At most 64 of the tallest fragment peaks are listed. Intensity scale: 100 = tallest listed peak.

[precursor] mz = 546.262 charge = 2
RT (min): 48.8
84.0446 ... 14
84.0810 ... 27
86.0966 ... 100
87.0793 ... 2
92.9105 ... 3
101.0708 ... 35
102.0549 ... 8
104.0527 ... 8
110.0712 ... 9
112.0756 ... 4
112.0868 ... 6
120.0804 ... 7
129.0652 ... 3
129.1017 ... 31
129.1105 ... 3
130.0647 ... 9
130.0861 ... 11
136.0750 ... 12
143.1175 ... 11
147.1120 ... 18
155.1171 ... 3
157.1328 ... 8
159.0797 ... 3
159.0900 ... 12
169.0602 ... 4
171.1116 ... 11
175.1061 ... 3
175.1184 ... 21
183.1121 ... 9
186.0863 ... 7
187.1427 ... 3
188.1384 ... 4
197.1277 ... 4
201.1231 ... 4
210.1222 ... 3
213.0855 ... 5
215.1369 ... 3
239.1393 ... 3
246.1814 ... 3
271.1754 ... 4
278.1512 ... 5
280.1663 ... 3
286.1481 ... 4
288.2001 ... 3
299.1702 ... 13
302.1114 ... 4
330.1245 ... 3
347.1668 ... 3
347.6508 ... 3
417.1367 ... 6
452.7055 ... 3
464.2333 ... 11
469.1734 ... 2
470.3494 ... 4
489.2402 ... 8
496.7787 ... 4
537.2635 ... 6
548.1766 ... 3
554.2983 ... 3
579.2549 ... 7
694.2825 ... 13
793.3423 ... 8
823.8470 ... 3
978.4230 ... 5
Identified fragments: y1 +K = 147.1120 | y2 +M = 278.1512 | y3 +W = 464.2333 | y4 +D = 579.2549 | y5 +N(deam) = 694.2825 | y6 +V = 793.3423 | y8 +GQ = 978.4230 | b2 +LG = 171.1116 | b3 +Q = 299.1702 | y1-H2O = 129.1017 | y1-NH3 = 130.0861 | a2 = 143.1175 | a3 = 271.1754 | int(GQ) = 186.0863 | int(DW) = 302.1114 | int(VN(deam)D) = 330.1245 | int(N(deam)DW) = 417.1367 | int(N(deam)DWM) = 548.1766 | imm Q-NH3 = 84.0446 | imm K-NH3 = 84.0810 | imm L/I = 86.0966 | imm Q = 101.0708 | imm M = 104.0527 | imm W = 159.0900
Peptide call: LGQVN(deam)DWMK [99%]
PTMs: deamidation on N5
Formula: C48H74N12O15S
Theoretical neutral mass: 1090.5117 Da
Share of listed intensity explained: 65%
Backbone bonds with an ion: 8 of 8
Measured neutral mass: 1090.509 Da
Residues the ladder does not order: none

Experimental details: This one is from Nitrospira moscoviensis. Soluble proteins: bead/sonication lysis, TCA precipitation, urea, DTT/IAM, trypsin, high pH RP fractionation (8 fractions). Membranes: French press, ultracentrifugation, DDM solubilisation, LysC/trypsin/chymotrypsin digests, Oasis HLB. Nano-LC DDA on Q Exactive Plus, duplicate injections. The protease used was trypsin.